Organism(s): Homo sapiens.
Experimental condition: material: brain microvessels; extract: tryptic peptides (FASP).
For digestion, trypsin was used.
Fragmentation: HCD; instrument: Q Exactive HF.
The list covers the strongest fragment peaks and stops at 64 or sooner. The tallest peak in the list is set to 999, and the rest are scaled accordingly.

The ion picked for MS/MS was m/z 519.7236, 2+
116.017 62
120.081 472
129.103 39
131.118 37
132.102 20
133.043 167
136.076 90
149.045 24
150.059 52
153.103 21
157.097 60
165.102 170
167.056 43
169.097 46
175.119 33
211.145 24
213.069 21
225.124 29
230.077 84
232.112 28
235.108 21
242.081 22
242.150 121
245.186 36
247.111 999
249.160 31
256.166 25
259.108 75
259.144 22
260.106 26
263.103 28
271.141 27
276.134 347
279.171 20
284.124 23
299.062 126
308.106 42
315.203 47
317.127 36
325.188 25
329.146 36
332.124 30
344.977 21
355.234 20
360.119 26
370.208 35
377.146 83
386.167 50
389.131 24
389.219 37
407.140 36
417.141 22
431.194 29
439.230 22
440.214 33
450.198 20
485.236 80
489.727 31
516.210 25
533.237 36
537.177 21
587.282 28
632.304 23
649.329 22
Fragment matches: 150.06 y1 +M, 247.11 y2 +P, 407.14 y3 +C(cam), 157.10 b2 +VG, 256.17 b3 +V, 370.21 b4 +N, 485.24 b5 +D, 632.30 b6 +F, 389.13 y3-H2O, 129.10 a2, 230.08 int. ND, 235.11 int. DF-CO, 263.10 int. DF, 271.14 int. GVN, 308.11 int. FC(cam), 329.15 int. VND, 377.15 int. NDF, 386.17 int. GVND, 537.18 int. NDFC(cam), 120.08 Imm-F, 133.04 Imm-C(cam)
Sequence: VGVNDFC(cam)PM (prob. 99%)
PTMs: carbamidomethylation on C7
Elemental formula: C44H67N11O14S2
Precursor mass error: +1.5 ppm
Intensity explained: 54%
Cleavages seen: 7 of 8
Source protein: Biglycan (BGN, P21810)
Organism: Homo sapiens
Precursor neutral mass: 1037.433 Da
Termini: one end was not made by the enzyme